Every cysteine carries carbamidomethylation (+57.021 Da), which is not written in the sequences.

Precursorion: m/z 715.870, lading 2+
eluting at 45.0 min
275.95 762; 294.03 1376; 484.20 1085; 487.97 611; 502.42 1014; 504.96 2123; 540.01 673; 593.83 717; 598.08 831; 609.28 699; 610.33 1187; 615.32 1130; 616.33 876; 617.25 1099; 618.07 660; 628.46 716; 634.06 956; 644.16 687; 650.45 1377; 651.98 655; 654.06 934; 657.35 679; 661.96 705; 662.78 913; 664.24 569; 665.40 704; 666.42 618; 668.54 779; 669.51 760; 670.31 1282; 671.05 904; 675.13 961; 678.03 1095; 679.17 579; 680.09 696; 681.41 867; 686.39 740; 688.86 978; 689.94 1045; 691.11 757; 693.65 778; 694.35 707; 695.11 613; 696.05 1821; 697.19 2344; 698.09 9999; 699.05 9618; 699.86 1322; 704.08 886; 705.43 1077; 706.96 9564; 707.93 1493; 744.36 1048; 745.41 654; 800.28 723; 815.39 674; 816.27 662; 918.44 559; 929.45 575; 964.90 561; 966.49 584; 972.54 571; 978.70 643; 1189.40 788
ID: QLMENAEIQNIK (prob. 99%)
Calculated monoisotopic mass: 1429.7235 Da
Explained intensity: 20%
Cleavages seen: 5 of 11
Residues the ladder does not order: L2-N5, Q9-K12
Assignments: 502.42 [y4+]; 615.32 [y5+]; 744.36 [y6+]; 815.39 [y7+]; 651.98 [y11++]; 484.20 [b4-H2O+]; 670.31 [b6-NH3+]; 706.96 [parent-H2O++]; 745.41 [y6+ M+1]

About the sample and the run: enzyme=trypsin. Dissociation method: CID. Fragment masses are of low resolution, good to about 0.5 m/z.